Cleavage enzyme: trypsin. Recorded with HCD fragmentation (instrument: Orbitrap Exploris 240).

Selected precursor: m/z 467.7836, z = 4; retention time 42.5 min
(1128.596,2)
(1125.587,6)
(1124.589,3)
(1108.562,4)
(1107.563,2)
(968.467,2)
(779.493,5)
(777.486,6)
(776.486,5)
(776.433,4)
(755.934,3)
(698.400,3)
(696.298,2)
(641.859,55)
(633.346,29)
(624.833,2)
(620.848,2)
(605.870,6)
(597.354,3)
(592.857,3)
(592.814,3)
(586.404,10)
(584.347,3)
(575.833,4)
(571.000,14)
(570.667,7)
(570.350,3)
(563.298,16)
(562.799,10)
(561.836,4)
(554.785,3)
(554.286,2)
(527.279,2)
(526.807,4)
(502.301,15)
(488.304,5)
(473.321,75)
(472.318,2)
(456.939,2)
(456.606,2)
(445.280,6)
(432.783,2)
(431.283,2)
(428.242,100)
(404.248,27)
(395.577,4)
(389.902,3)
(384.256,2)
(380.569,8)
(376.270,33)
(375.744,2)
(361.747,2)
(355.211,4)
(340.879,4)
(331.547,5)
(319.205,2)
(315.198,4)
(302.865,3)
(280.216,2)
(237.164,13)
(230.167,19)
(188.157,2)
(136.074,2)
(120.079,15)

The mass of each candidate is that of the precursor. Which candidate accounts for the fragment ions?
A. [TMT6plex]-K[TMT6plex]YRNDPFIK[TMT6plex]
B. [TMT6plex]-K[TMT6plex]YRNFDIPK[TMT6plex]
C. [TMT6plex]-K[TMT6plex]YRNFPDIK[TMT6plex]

[TMT6plex]-K[TMT6plex]YRNFDIPK[TMT6plex], choice B. Series b and y, matched ions: 4 for A, 12 for B and 6 for C.

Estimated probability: 99%
Fragment assignments:
imm(F)	120.079
imm(Y)	136.074
whole tag	230.167
y2^2+	237.164
b3^3+	302.865
b4^3+	340.879
b2^2+	375.744
y1	376.270
b5^3+	389.902
b6^3+	428.242
b3-NH3^2+	445.280
y2	473.321
b4-NH3^2+	502.301
b5-NH3^2+	575.833
b5^2+	584.347
y3	586.404
b6-NH3^2+	633.346
b6^2+	641.859
b7^2+	698.400